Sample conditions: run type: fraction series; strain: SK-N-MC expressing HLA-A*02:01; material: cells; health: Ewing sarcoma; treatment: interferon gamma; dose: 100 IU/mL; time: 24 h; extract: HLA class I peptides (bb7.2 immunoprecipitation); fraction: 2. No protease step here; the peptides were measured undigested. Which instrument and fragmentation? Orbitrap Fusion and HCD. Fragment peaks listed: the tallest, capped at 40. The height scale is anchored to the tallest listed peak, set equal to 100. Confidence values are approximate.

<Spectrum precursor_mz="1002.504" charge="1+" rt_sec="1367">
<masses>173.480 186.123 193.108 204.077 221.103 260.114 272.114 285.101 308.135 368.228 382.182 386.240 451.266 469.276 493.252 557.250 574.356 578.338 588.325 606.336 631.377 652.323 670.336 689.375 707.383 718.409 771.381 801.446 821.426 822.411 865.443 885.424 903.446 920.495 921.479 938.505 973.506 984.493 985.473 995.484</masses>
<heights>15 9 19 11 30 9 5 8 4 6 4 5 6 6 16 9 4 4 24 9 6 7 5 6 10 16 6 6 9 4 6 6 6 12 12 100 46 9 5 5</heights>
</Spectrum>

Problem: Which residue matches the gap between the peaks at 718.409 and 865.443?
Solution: A residue mass of 147.035, that of methionine (M) with oxidation, matches the observed gap of 147.034.

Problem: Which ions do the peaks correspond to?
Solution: y5 = 574.356, y6 +G = 631.377, y7 +S = 718.409, y8 +M(ox) = 865.443, b2 +HM(ox) = 285.101, b5 +SGK = 557.250, b6 +L = 670.336, b7 +T = 771.381, b8 +N = 885.424, y8-CH4SO = 801.446, b2-CH4SO = 221.103, b3-CH4SO = 308.135, b5-CH4SO = 493.252, b6-CH4SO = 606.336, b6-H2O = 652.323, b7-CH4SO = 707.383, b8-CH4SO = 821.426, precursor-CH4SO = 938.505, precursor-H2O = 984.493, precursor-NH3 = 985.473

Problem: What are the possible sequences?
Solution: HM(ox)SGKLTNV (0.99)

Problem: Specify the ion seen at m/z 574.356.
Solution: Peak at m/z 574.356, assigned y5: the last 5 residues (KLTNV), charge 1+.

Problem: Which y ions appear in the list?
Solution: y5, y6, y7 and y8.

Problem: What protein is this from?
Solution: Proline-rich protein 11 (PRR11, Q96HE9), residues 150 to 158.

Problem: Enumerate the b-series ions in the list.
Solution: b2, b5, b6, b7 and b8.